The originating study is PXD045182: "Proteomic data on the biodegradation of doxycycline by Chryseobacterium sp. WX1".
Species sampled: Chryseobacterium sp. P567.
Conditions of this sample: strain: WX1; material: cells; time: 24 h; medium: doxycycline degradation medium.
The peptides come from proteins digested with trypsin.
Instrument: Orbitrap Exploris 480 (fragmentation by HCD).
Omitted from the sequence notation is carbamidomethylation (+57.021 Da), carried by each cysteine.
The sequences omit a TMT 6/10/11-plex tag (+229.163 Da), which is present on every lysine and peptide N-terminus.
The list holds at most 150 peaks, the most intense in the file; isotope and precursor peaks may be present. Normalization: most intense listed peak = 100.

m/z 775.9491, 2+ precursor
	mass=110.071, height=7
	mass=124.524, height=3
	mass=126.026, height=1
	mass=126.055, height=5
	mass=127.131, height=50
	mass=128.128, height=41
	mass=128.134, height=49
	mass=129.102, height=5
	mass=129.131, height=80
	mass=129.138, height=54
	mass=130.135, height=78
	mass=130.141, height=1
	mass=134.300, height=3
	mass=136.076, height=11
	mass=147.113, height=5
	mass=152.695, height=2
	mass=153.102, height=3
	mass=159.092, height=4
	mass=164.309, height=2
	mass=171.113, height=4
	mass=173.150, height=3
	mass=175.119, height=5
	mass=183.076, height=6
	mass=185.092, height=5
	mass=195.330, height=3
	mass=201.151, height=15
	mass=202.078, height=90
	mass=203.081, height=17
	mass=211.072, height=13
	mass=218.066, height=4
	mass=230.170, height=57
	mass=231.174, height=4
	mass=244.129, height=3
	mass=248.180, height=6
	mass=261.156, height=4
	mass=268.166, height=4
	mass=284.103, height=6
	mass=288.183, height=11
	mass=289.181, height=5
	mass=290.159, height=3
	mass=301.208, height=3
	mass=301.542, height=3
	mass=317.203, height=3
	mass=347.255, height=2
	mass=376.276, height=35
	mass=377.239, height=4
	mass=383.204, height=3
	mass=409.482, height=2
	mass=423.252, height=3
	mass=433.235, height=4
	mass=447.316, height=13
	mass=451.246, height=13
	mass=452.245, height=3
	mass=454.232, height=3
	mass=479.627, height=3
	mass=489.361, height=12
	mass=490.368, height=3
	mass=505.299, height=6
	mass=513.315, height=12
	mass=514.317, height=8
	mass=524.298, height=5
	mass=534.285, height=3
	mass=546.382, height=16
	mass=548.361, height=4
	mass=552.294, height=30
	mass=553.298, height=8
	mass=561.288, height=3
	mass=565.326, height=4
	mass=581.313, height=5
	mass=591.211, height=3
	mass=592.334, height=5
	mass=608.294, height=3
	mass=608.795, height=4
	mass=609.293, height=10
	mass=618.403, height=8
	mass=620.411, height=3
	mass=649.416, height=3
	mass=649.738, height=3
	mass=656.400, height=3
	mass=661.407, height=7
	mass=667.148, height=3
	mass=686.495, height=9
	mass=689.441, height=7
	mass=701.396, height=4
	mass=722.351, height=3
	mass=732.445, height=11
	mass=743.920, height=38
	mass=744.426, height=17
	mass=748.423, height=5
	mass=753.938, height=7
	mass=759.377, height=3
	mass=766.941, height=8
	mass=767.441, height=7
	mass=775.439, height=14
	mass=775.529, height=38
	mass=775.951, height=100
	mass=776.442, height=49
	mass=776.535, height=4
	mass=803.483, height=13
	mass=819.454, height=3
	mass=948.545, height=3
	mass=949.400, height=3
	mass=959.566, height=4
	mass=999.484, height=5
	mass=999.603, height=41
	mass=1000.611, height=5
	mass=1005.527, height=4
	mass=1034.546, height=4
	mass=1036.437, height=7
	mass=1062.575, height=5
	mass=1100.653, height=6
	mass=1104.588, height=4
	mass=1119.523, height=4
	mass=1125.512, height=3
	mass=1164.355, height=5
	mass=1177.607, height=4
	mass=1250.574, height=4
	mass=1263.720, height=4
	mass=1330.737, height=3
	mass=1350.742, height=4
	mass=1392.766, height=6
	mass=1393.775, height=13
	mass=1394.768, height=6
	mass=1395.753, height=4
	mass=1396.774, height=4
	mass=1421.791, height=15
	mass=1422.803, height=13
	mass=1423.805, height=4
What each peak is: 376.276 y1, 447.316 y2, 548.361 y3, 649.416 y4, 959.566 y7, 377.239 b1, 505.299 b2, 592.334 b3, 1104.588 b8, 423.252 y6-NH3++, 766.941 prec-H2O++, 775.951 prec++, 230.170 whole tag, 127.131 reporter ion, 128.128 reporter ion, 128.134 reporter ion, 129.131 reporter ion, 129.138 reporter ion, 130.135 reporter ion, 130.141 reporter ion, 231.174 whole tag isotope, 767.441 prec-H2O++ isotope
Rank 1: FQSPVNTTAK
Estimated probability: 90%
PTMs: only the fixed ones; Formula: C64[13C]8H117N15[15N]2O20; Calculated monoisotopic mass: 1549.8870 Da; Precursor mass error: -2.2 ppm; Explained intensity: 42%; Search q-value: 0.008; Residues whose order the peaks leave open: P4-N6